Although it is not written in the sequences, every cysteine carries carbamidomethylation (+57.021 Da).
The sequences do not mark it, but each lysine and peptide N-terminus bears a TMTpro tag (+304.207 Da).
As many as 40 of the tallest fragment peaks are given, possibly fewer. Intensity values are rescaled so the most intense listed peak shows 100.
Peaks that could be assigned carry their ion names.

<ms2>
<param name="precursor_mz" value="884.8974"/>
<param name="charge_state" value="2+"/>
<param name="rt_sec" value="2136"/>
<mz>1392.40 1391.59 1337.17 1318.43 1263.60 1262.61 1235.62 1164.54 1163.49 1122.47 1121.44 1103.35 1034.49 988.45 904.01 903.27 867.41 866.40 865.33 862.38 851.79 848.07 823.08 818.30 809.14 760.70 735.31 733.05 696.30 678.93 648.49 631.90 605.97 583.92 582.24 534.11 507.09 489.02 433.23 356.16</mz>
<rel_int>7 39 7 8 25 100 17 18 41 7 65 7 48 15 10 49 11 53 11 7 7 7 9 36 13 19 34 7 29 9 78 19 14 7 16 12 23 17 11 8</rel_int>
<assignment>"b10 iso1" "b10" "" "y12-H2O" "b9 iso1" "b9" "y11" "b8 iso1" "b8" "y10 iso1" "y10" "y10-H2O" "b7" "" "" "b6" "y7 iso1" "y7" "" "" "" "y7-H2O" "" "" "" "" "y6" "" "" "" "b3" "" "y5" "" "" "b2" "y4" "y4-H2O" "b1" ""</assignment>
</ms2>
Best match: QTNPSAMEVEEDD
Assignment confidence: 99%
Other candidates: none in contention
Molecular formula: C65[13C]7H114N16[15N]2O31S
Mass error: +0.5 ppm
Bonds covered: 8 of 12
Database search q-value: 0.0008
Protein: Transitional endoplasmic reticulum ATPase (Vcp, Q01853)
Protein positions: 714-726
Taxon: Mus musculus
Neutral mass: 1767.780 Da

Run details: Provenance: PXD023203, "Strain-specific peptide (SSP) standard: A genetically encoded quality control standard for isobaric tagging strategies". Origin (species): Mus musculus. Mouse liver proteins digested with trypsin, peptides labelled with TMTpro 16-plex, pooled 1:1 across channels, C18 SPE; Orbitrap Eclipse LC-MS with hrMS2, SPS-MS3 or RTS-MS3 acquisition, with or without FAIMS. Sample details: material: liver; mixed channels: liver from 8 mouse strains (129S1/SvImJ, A/J, C57BL/6J, CAST/EiJ, NOD/ShiLtJ, NZO/HlLtJ, PWK/PhJ, WSB/EiJ). The digesting enzyme was trypsin. Data were collected with CID fragmentation on Orbitrap Eclipse. Low-resolution MS/MS; allow 0.5 m/z on fragment masses.